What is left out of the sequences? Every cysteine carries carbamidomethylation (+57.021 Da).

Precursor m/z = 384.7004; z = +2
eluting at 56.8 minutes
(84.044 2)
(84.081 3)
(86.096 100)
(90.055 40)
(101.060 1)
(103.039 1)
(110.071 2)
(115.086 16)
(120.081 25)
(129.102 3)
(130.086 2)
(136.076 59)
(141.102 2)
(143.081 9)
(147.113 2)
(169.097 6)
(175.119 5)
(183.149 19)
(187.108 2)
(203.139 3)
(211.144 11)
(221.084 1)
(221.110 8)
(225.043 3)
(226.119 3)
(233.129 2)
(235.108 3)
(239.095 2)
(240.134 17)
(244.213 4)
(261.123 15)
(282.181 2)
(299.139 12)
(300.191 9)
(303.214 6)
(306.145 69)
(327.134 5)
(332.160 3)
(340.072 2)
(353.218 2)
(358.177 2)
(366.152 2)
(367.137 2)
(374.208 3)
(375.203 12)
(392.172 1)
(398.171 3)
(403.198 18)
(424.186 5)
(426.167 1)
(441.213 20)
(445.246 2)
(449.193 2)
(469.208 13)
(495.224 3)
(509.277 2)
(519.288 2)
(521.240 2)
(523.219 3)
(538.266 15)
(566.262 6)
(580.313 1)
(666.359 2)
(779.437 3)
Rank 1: AAYYPIA
Match confidence: 98%
PTMs: none | Molecular formula: C38H53N7O10 | Theoretical neutral mass: 767.3854 Da | Precursor mass error: +1.1 ppm | Matched intensity: 73% | Bonds covered: 5 of 6 | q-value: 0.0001 | Observed mass: 767.386 Da | Stretches of unproven order: none
Fragment assignments:
imm L/I 86.096
y1 90.055
a2 115.086
imm Y 136.076
b2 143.081
PI-CO internal 183.149
y2 203.139
PI internal 211.144
YP-CO internal 233.129
AY internal 235.108
YP internal 261.123
y3-H2O 282.181
YY-CO internal 299.139
y3 300.191
b3 306.145
YY internal 327.134
YPI internal 374.208
AYY internal 398.171
YYP internal 424.186
a4 441.213
y4-H2O 445.246
b4 469.208
AYYP internal 495.224
a5 538.266
b5 566.262

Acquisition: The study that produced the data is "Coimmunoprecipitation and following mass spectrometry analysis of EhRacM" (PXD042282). Organism: Entamoeba histolytica HM-1:IMSS. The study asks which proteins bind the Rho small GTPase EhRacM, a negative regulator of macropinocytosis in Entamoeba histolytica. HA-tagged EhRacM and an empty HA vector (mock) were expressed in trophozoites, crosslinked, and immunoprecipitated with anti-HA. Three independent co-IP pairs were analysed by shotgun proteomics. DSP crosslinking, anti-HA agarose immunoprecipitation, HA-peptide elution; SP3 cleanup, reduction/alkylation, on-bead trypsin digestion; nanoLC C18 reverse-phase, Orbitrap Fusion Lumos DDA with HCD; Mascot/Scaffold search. Experimental condition: strain: HM-1:IMSS; material: trophozoites; genotype: HA-EhRacM overexpression; treatment: DSP crosslinking; medium: BIS medium; extract: anti-HA co-immunoprecipitation eluate. Digest: trypsin. Data acquired on Orbitrap Fusion Lumos.